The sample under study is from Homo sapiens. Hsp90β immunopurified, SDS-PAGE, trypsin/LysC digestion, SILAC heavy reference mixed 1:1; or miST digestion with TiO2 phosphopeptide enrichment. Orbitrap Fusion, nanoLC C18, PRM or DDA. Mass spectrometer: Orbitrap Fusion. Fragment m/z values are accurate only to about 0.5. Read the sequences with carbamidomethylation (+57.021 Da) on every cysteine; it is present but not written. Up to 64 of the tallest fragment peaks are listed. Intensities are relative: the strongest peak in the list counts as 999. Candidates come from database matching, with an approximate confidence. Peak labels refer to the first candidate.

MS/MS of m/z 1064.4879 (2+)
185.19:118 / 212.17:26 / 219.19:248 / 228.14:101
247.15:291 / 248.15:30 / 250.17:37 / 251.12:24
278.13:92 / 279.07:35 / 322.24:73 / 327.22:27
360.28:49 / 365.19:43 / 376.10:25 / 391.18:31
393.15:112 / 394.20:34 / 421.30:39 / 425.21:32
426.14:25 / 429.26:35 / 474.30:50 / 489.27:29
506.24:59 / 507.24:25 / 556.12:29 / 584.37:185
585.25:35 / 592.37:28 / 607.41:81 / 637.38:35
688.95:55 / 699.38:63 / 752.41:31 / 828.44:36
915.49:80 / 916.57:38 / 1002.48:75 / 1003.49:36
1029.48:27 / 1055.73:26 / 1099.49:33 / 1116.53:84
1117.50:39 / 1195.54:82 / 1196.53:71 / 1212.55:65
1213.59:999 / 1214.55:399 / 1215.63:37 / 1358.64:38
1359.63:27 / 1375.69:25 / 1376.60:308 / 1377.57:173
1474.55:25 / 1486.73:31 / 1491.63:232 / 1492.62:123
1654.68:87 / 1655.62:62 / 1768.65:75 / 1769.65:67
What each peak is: 185.19 is y1, 219.19 is a2, 247.15 is b2, 322.24 is y2, 360.28 is b3, 421.30 is y3, 474.30 is b4, 584.37 is y4, 585.25 is y4 M+1, 607.41 is y10++, 637.38 is b5, 688.95 is y11++, 699.38 is y5, 752.41 is b6, 828.44 is y6, 1002.48 is y8, 1003.49 is y8 M+1, 1055.73 is precursor-H2O++, 1099.49 is y9-NH3, 1116.53 is y9, 1117.50 is y9 M+1, 1195.54 is b10-H2O or y10-H2O, 1213.59 is y10, 1214.55 is y10 M+1, 1358.64 is y11-H2O, 1376.60 is y11, 1377.57 is y11 M+1, 1474.55 is y12-NH3, 1491.63 is y12, 1492.62 is y12 M+1, 1654.68 is y13, 1655.62 is y13 M+1, 1768.65 is y14, 1769.65 is y14 M+1
Proposed peptides:
- FVINYDYPNSSEDYVHR[Label:13C(6)15N(4)]	99%
Molecular formula: C90[13C]6H132N20[15N]4O31
Monoisotopic mass: 2126.9573 Da
Precursor mass error: +1.9 ppm
Matched intensity: 77%
From protein: Probable ATP-dependent RNA helicase DDX17 (DDX17, Q92841)
Protein positions: 489-505
Organism: Homo sapiens
Neutral mass: 2126.961 Da
Order not fixed by the main ion series: F1-V2